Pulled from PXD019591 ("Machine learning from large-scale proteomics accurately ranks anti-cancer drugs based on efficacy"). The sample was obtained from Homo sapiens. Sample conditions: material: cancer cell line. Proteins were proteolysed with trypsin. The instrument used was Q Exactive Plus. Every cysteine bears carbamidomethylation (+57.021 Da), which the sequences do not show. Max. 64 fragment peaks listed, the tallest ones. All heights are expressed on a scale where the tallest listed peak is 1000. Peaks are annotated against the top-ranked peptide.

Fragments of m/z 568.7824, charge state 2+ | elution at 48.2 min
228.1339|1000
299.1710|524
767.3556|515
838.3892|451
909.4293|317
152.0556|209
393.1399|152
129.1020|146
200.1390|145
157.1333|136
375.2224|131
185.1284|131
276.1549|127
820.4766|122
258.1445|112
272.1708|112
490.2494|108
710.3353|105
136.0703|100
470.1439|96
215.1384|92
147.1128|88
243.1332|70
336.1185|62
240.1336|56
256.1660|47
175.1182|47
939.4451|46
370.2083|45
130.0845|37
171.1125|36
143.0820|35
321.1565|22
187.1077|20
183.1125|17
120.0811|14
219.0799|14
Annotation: 147.1128: y1+, 276.1549: y2+, 375.2224: y3+, 490.2494: y4+, 710.3353: y6+, 767.3556: y7+, 838.3892: y8+, 909.4293: y9+, 228.1339: b2+, 299.1710: b3+, 370.2083: b4+, 129.1020: y1-H2O+, 130.0845: y1-NH3+, 258.1445: y2-H2O+, 200.1390: a2+, 143.0820: AA internal, 157.1333: LA-CO internal, 185.1284: LA internal, 256.1660: LAA internal, 336.1185: GYD internal, 393.1399: GGYD internal
Leading candidate: (+43.01)-ALAAGGYDVEK - fairly high, 90%
Mods: carbamylation on the N-terminus | Theoretical neutral mass: 1135.5510 Da | Share of listed intensity explained: 80% | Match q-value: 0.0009 | Order not fixed by the main ion series: A1-L2, G6-Y7